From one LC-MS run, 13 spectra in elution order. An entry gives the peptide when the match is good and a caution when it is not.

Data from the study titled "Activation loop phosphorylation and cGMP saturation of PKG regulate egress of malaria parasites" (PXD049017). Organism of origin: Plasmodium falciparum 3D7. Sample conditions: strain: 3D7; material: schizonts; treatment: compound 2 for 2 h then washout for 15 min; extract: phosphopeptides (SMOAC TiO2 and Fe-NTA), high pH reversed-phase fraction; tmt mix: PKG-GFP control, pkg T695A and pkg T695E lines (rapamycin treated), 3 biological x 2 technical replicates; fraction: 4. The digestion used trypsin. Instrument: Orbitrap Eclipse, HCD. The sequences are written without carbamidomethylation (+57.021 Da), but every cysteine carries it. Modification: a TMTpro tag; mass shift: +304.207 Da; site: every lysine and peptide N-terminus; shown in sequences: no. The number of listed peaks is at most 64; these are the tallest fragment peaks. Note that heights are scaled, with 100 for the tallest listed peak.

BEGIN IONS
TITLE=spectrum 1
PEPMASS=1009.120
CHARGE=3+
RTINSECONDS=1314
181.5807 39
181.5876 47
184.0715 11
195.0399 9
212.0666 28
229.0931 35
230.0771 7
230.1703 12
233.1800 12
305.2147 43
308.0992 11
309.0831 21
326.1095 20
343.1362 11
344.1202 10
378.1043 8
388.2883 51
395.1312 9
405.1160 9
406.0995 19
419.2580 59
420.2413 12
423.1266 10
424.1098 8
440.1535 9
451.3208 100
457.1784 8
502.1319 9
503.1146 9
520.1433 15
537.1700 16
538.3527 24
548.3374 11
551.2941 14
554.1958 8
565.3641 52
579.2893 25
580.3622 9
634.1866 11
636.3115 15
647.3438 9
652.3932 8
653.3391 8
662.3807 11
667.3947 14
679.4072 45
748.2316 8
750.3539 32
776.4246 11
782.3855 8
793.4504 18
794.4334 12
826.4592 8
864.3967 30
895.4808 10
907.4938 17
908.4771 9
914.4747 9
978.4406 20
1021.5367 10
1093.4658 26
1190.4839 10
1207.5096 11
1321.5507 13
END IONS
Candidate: not identified
Neutral mass: 3024.338 Da

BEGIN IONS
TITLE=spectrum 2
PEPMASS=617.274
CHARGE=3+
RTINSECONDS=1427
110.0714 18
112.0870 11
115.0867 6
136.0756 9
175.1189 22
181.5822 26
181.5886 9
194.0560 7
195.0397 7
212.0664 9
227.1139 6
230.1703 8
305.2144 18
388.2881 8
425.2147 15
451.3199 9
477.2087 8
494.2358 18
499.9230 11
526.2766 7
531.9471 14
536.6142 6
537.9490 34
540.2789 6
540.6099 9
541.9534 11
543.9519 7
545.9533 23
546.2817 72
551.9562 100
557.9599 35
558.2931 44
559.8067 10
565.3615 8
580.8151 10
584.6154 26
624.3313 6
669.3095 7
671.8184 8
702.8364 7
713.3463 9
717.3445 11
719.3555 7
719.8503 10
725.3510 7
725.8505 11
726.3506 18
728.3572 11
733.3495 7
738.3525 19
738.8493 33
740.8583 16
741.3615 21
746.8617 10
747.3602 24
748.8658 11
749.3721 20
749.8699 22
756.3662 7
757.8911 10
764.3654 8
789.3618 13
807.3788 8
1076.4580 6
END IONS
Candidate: not identified
Neutral mass: 1848.800 Da

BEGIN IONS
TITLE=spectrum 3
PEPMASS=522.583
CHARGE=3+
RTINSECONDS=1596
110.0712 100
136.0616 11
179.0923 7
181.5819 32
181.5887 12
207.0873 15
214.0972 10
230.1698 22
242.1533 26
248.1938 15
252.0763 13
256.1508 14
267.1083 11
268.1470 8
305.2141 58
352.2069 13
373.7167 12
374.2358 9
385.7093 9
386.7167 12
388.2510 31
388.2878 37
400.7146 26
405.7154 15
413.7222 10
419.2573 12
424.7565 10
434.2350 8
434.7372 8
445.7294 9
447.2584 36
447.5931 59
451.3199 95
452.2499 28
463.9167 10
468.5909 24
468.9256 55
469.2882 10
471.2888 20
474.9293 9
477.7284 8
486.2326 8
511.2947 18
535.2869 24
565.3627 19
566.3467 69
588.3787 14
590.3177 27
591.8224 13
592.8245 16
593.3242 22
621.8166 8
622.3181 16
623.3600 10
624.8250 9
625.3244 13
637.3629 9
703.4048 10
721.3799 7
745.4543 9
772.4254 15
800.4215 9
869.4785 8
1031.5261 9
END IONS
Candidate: M(ox)M(ox)PS(ph)HDK, good
Share of listed intensity explained: 33%; Protein: phosphatidylinositol 3-kinase (PF3D7_0515300, Q8I3V5); Neutral mass: 1564.727 Da; Stretches of unproven order: M2-S4
Ions assigned: immonium H 110.07, whole tag 305.21, y3^2+ 352.21, y4-98^2+ 386.72, y1 451.32, b1 452.25, b2-64 535.29, y2 566.35, y3 703.40, y4-98 772.43, y5-98 869.48

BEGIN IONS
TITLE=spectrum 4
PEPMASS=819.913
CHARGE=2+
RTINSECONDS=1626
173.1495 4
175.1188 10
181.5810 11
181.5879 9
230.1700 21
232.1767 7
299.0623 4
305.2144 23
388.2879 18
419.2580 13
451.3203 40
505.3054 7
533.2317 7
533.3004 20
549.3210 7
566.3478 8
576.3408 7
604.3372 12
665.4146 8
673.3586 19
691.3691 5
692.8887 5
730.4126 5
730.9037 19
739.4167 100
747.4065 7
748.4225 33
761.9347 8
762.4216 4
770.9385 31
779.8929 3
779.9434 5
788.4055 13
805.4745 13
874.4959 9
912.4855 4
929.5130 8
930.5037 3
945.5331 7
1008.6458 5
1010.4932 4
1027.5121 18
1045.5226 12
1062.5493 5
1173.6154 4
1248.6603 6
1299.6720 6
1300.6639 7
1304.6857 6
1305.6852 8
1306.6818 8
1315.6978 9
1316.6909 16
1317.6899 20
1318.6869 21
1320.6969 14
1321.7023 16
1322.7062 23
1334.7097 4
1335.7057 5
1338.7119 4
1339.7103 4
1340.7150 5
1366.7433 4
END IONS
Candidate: no confident match
Neutral mass: 1637.811 Da

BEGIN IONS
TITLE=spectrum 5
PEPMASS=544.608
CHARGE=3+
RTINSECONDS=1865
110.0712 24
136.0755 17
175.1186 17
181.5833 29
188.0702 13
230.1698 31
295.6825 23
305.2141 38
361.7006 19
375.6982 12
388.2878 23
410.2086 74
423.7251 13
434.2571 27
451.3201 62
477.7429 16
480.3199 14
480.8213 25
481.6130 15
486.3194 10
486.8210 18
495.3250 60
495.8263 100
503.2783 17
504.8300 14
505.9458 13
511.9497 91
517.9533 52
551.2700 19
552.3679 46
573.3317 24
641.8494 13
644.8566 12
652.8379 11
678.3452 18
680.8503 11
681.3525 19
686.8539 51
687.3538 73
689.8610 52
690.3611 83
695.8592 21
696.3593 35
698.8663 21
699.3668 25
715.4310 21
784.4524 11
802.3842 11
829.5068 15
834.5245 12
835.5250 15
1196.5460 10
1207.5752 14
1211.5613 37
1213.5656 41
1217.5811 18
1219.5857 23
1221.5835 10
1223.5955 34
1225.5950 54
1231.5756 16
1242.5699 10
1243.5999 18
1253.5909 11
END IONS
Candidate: ERCS(ph)YTK, good
Share of listed intensity explained: 25%; Protein: Leucine-rich repeat protein (PF3D7_0612200, C6KSW6); Residues: 940-946; Neutral mass: 1630.802 Da; Stretches of unproven order: none
Ions assigned: immonium Y 136.08, b2^2+ 295.68, whole tag 305.21, b3^2+ 375.70, b4-98^2+ 410.21, b1 434.26, y1 451.32, precursor-98^3+ 511.95, y2 552.37, b2-17 573.33, y3 715.43, y4-98 784.45

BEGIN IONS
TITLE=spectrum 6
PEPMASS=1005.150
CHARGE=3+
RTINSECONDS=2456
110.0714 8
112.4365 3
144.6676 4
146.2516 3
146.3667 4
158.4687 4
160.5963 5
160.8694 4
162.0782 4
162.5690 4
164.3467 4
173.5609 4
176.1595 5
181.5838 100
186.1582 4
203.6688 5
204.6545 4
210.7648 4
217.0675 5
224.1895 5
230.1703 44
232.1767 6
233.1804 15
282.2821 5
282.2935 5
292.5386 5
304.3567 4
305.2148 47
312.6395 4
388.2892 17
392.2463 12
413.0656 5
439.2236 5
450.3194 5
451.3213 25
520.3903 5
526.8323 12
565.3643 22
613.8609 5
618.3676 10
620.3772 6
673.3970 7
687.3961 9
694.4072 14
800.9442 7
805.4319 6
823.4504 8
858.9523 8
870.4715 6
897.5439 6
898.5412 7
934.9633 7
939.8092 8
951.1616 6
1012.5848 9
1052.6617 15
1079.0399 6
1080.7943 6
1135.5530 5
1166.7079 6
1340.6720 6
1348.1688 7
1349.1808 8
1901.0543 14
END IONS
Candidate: unknown
Neutral mass: 3012.428 Da

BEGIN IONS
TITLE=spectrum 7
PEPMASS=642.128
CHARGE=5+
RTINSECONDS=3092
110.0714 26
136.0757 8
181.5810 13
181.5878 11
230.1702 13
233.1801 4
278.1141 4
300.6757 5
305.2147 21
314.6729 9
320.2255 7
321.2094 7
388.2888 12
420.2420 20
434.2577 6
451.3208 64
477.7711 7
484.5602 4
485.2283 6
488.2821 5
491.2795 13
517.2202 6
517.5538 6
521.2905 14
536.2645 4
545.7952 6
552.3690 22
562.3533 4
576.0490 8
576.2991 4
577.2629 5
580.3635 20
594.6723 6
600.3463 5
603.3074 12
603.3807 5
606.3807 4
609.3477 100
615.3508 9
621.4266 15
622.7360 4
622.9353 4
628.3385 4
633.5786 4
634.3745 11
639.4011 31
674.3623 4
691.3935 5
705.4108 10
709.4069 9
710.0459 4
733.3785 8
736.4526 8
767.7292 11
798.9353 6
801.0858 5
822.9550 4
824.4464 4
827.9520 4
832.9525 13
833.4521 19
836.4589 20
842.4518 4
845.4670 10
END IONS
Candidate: ESLAAS(ph)HKNDEREENVEEK, firm
Share of listed intensity explained: 29%; Protein: Heat shock protein 86 family protein (PF3D7_0708500, Q8IC04); Residues: 28-46; Neutral mass: 3205.604 Da; Stretches of unproven order: A5-D10, E11-V16
Ions assigned: immonium H 110.07, whole tag 305.21, b1 434.26, y1 451.32, b2 521.29, y2-18 562.35, y2 580.36, a3 606.38, b3 634.37, y3-18 691.39, b4 705.41, y3 709.41, y9^2+ 733.38, b6-98 845.47

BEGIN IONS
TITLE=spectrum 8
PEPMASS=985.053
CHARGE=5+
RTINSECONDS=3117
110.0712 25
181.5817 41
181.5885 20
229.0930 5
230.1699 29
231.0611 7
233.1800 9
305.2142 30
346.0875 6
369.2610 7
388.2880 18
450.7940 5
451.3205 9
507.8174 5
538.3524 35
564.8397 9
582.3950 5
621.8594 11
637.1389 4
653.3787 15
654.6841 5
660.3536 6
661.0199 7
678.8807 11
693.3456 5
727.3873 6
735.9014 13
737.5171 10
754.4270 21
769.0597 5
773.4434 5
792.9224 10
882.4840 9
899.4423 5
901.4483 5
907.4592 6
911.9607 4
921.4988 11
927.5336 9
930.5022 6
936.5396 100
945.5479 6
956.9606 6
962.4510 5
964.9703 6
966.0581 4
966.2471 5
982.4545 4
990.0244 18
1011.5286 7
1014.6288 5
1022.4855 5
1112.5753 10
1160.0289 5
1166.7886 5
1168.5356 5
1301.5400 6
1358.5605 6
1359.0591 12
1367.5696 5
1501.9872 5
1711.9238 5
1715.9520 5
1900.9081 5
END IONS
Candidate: unassigned
Neutral mass: 4920.229 Da

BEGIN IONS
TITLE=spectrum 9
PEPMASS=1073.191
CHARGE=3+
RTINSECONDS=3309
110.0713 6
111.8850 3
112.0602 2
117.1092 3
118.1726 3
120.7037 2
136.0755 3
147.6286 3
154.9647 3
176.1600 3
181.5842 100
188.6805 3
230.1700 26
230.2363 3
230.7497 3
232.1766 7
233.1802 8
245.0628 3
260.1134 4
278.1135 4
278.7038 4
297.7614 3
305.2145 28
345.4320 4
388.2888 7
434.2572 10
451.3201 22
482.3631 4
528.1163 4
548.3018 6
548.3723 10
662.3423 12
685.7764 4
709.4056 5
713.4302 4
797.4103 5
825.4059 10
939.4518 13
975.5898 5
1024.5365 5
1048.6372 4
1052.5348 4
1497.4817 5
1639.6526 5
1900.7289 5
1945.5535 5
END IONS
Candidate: ENNYNIEQENQDNKS(ph)EEK, good
Share of listed intensity explained: 32%; Protein: Uncharacterized protein (PF3D7_0417400, C0H4B0); Residues: 5109-5126; Neutral mass: 3216.551 Da; Stretches of unproven order: E7-S15
Ions assigned: immonium Y 136.08, whole tag 305.21, b1 434.26, y1 451.32, b2 548.30, b3 662.34, y3 709.41, a4 797.41, b4 825.41, b5 939.45, a6 1024.54, b6 1052.53

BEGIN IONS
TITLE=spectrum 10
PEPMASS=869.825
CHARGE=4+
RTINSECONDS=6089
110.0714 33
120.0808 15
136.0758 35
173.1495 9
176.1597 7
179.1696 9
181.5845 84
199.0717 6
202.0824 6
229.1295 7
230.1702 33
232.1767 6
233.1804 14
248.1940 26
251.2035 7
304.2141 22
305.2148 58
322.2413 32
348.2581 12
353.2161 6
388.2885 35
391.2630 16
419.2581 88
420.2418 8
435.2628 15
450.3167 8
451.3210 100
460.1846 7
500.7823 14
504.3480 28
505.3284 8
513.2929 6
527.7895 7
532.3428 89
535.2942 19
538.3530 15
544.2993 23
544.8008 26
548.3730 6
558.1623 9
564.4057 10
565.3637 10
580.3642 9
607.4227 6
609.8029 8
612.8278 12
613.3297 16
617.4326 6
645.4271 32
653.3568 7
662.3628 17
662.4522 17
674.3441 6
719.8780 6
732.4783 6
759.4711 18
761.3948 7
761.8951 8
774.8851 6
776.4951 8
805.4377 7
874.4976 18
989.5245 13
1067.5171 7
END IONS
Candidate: unassigned
Neutral mass: 3475.271 Da

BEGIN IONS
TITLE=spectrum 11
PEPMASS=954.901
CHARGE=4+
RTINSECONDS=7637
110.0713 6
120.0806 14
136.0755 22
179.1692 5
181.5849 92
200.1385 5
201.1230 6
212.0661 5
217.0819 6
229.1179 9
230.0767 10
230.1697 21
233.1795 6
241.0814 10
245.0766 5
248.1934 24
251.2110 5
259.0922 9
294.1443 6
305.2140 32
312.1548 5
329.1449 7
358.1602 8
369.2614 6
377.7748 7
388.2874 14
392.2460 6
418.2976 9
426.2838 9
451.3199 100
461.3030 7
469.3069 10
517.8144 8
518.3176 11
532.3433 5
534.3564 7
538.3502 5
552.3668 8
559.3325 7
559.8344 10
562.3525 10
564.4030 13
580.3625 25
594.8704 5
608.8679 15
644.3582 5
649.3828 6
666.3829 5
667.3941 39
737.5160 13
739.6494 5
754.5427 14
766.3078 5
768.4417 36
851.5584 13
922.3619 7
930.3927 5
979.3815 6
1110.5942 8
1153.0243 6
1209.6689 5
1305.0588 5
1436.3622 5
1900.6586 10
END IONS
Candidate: none found
Neutral mass: 3815.575 Da

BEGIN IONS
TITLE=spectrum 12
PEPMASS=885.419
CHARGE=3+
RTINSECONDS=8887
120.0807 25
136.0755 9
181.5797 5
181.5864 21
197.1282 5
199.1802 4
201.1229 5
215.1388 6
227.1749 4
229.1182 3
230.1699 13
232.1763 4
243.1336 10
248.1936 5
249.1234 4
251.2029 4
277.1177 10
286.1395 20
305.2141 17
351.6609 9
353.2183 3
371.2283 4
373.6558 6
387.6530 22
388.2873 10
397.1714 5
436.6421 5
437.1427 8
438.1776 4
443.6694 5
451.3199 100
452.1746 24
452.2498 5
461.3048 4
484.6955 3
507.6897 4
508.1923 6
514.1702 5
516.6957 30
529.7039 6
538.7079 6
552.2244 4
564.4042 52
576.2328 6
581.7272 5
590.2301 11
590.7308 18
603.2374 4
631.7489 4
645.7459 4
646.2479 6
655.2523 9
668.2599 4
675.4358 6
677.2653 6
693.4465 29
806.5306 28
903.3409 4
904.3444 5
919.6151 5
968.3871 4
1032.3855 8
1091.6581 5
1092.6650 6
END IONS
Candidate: unassigned
Neutral mass: 2653.235 Da

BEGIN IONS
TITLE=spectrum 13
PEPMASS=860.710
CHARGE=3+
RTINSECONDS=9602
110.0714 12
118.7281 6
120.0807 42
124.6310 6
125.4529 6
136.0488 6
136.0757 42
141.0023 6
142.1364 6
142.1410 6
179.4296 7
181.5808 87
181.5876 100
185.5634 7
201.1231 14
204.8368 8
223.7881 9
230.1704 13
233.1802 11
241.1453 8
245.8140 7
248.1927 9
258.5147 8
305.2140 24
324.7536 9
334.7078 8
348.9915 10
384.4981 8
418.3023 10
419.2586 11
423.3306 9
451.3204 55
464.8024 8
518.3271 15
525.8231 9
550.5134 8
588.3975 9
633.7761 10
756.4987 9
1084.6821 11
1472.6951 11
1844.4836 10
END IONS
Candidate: no reliable match
Neutral mass: 2579.108 Da